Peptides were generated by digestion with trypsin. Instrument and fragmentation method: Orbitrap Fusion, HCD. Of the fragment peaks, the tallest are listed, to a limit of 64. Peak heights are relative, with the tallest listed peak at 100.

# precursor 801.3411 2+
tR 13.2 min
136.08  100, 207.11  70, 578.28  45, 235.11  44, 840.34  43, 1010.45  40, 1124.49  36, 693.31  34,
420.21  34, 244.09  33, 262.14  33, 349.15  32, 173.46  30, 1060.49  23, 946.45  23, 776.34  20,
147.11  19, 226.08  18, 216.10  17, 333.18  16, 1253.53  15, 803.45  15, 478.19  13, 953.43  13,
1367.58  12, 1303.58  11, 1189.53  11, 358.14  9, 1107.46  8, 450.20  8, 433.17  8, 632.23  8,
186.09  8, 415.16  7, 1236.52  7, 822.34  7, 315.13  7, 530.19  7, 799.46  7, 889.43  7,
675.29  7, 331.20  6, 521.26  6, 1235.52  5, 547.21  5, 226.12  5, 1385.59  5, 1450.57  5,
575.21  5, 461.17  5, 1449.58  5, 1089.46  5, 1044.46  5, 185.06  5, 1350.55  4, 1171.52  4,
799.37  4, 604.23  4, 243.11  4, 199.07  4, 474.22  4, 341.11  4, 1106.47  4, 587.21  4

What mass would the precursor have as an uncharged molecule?
Using (m/z − 1.00728) × 2, the mass is 1600.668 Da.

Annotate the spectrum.
147.11 (y1) | 262.14 (y2) | 333.18 (y3) | 420.21 (y4) | 521.26 (y5) | 578.28 (y6) | 693.31 (y7) | 840.34 (y8) | 953.43 (y9) | 1010.45 (y10) | 1124.49 (y11) | 1253.53 (y12) | 1367.58 (y13) | 235.11 (b2) | 349.15 (b3) | 478.19 (b4) | 675.29 (y7-H2O) | 776.34 (y8-CH4SO) | 822.34 (y8-H2O) | 889.43 (y9-CH4SO) | 946.45 (y10-CH4SO) | 1060.49 (y11-CH4SO) | 1106.47 (y11-H2O) | 1107.46 (y11-NH3) | 1189.53 (y12-CH4SO) | 1235.52 (y12-H2O) | 1303.58 (y13-CH4SO) | 1350.55 (y13-NH3) | 461.17 (b4-NH3) | 575.21 (b5-NH3) | 632.23 (b6-NH3) | 207.11 (a2) | 450.20 (a4) | 186.09 (int(AN)) | 216.10 (int(NE-CO)) | 226.08 (int(NE-H2O)) | 244.09 (int(NE)) | 315.13 (int(ANE)) | 358.14 (int(NEN)) | 415.16 (int(NENG)) | 136.08 (immonium Y) | 1236.52 (y12-H2O+i)

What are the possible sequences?
YANENGLM(+15.99)DGTSADK
Assignment confidence: 99%
Other candidates: none close